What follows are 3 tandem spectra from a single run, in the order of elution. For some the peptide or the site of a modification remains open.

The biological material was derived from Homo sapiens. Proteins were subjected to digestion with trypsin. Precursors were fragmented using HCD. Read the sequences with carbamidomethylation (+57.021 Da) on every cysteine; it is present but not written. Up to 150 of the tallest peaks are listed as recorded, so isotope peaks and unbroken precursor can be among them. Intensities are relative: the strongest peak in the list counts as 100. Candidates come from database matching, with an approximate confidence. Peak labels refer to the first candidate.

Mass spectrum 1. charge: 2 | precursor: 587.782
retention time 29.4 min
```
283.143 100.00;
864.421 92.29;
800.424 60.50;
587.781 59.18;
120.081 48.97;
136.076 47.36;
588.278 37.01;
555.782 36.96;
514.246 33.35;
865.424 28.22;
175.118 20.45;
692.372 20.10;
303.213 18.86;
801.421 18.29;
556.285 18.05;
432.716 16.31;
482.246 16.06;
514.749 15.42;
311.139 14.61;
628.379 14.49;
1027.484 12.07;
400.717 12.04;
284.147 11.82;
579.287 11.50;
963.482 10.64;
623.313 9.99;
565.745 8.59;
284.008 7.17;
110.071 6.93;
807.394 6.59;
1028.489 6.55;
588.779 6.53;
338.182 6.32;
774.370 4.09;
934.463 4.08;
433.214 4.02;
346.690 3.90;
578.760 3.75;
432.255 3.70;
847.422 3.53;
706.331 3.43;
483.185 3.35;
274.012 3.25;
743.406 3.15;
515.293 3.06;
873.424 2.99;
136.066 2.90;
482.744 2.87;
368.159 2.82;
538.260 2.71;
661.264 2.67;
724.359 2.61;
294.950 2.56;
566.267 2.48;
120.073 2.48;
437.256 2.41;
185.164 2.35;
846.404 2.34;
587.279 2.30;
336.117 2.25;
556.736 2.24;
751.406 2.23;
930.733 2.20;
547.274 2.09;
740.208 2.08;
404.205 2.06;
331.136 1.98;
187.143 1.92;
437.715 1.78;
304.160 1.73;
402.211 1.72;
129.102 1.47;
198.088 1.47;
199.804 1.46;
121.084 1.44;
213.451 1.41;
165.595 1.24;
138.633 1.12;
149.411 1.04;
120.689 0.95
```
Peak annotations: 175.118 -> y(1), 303.213 -> y(2), 432.255 -> y(3), 579.287 -> y(4), 692.372 -> y(5), 346.690 -> y(5)++, 807.394 -> y(6), 404.205 -> y(6)++, 864.421 -> y(7), 432.716 -> y(7)++, 1027.484 -> y(8), 514.246 -> y(8)++, 311.139 -> b(2), 368.159 -> b(3), 483.185 -> b(4), 515.293 -> y(4)-CH4SO, 628.379 -> y(5)-CH4SO, 743.406 -> y(6)-CH4SO, 800.424 -> y(7)-CH4SO, 846.404 -> y(7)-H2O, 400.717 -> y(7)-CH4SO++, 963.482 -> y(8)-CH4SO, 482.246 -> y(8)-CH4SO++, 283.143 -> a(2), 555.782 -> p-CH4SO++, 587.781 -> p++, 336.117 -> internal-YGD, 120.081 -> imm F, 136.076 -> imm Y, 121.084 -> imm F 13C, 284.147 -> a(2) 13C, 433.214 -> y(7)++ 13C, 482.744 -> y(8)-CH4SO++ 13C, 514.749 -> y(8)++ 13C, 556.285 -> p-CH4SO++ 13C, 588.278 -> p++ 13C, 588.779 -> p++ 13C2, 801.421 -> y(7)-CH4SO 13C, 865.424 -> y(7) 13C, 1028.489 -> y(8) 13C
Candidates:
- FYGDLM(+15.99)EKR | confident, 99%
Modified residues: oxidation on M6 | Cleavages seen: 8 of 8 | Order not fixed by the main ion series: none

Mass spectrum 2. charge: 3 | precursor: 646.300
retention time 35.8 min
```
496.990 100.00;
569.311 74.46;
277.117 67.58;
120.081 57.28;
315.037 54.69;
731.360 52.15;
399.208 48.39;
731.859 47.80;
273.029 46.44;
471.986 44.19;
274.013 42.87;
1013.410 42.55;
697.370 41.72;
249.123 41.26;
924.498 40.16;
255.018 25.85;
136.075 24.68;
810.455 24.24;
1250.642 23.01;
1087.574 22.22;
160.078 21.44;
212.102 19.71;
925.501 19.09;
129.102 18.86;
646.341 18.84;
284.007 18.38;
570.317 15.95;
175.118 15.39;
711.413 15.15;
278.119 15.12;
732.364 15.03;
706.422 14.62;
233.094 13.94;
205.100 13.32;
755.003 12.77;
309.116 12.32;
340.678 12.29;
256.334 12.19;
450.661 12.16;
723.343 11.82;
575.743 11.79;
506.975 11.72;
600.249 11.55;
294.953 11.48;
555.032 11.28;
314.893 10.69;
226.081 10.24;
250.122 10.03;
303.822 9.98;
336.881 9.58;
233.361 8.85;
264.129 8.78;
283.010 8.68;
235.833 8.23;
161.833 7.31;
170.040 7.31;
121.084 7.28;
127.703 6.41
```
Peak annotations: 175.118 -> y(1), 399.208 -> y(3), 569.311 -> y(5), 697.370 -> y(6), 810.455 -> y(7), 924.498 -> y(8), 1087.574 -> y(9), 1250.642 -> y(10), 731.360 -> y(12)++, 233.094 -> b(2), 1013.410 -> b(8), 340.678 -> y(6)-NH3++, 205.100 -> a(2), 136.075 -> imm Y, 570.317 -> y(5) 13C, 731.859 -> y(12)++ 13C, 732.364 -> y(12)++ 13C2, 925.501 -> y(8) 13C
Candidates:
- MTQN(+0.98)PNYYNLQGISHR | possible, 50%
- MTQ(+0.98)NPNYYNLQGISHR | unlikely, 35%

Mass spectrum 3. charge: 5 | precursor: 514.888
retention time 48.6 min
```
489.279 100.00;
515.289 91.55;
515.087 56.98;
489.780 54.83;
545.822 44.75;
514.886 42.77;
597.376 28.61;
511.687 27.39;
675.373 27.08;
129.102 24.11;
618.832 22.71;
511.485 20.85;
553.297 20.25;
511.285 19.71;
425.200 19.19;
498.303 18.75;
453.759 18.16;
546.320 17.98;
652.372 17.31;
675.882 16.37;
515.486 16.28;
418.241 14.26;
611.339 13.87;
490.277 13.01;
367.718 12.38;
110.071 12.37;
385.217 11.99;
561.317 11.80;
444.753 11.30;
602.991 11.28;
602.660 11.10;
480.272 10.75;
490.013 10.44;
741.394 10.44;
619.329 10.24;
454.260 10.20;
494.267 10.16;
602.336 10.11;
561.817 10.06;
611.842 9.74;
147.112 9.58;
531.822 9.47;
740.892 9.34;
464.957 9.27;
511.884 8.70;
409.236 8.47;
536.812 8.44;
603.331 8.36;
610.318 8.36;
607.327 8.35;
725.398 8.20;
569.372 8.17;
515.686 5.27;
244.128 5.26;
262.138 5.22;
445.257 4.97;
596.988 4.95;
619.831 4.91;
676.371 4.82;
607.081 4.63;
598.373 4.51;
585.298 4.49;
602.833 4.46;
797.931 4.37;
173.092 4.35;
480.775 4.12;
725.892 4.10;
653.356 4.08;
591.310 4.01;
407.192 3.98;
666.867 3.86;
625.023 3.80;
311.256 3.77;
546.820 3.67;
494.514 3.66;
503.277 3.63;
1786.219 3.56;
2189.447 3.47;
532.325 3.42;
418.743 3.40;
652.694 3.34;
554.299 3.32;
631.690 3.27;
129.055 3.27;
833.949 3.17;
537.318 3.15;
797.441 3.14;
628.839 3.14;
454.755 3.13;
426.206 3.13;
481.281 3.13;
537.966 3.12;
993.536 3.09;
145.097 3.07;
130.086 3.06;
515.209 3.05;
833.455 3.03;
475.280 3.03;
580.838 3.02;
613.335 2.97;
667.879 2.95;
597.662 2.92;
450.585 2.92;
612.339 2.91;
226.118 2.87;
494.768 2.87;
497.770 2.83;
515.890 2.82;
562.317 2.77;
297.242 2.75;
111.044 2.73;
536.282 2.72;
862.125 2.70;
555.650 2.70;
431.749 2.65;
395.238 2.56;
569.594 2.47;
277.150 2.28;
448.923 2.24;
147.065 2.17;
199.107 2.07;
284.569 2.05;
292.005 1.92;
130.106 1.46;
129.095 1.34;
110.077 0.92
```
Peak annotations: 147.112 -> y(1), 262.138 -> y(2), 425.200 -> y(3), 553.297 -> y(4), 277.150 -> y(4)++, 652.372 -> y(5), 993.536 -> y(8), 561.317 -> y(9)++, 618.832 -> y(10)++, 675.373 -> y(11)++, 450.585 -> y(11)+++, 740.892 -> y(12)++, 494.267 -> y(12)+++, 797.441 -> y(13)++, 385.217 -> b(3), 498.303 -> b(4), 597.376 -> b(5), 367.718 -> b(6)++, 418.241 -> b(7)++, 453.759 -> b(8)++, 489.279 -> b(9)++, 545.822 -> b(10)++, 611.339 -> b(11)++, 667.879 -> b(12)++, 725.398 -> b(13)++, 602.660 -> b(16)+++, 129.102 -> y(1)-H2O, 130.086 -> y(1)-NH3, 244.128 -> y(2)-H2O, 407.192 -> y(3)-H2O, 610.318 -> y(10)-NH3++, 666.867 -> y(11)-NH3++, 409.236 -> b(7)-H2O++, 444.753 -> b(8)-H2O++, 480.272 -> b(9)-H2O++, 536.812 -> b(10)-H2O++, 602.336 -> b(11)-H2O++, 569.372 -> a(5), 511.285 -> p-H2O^5, 511.485 -> p-NH3^5, 514.886 -> p^5, 145.097 -> internal-TA-CO, 173.092 -> internal-TA, 110.071 -> imm H, 130.106 -> y(1)-H2O 13C, 418.743 -> b(7)++ 13C, 426.206 -> y(3) 13C, 445.257 -> b(8)-H2O++ 13C, 454.260 -> b(8)++ 13C, 480.775 -> b(9)-H2O++ 13C, 481.281 -> b(9)-H2O++ 13C2, 489.780 -> b(9)++ 13C, 490.277 -> b(9)++ 13C2, 511.687 -> p-NH3^5 13C, 511.884 -> p-NH3^5 13C2, 515.087 -> p^5 13C, 515.289 -> p^5 13C2, 515.486 -> p^5 13C3, 537.318 -> b(10)-H2O++ 13C, 546.320 -> b(10)++ 13C, 546.820 -> b(10)++ 13C2, 554.299 -> y(4) 13C, 561.817 -> y(9)++ 13C, 562.317 -> y(9)++ 13C2, 602.833 -> b(11)-H2O++ 13C, 602.991 -> b(16)+++ 13C, 603.331 -> b(16)+++ 13C2, 611.842 -> b(11)++ 13C, 612.339 -> b(11)++ 13C2, 619.329 -> y(10)++ 13C, 619.831 -> y(10)++ 13C2, 741.394 -> y(12)++ 13C
Candidates:
- RLDLVHTAALMLDKNNLVKYDK | confident, 99%
Modified residues: none | Cleavages seen: 18 of 21 | Order not fixed by the main ion series: R1-D3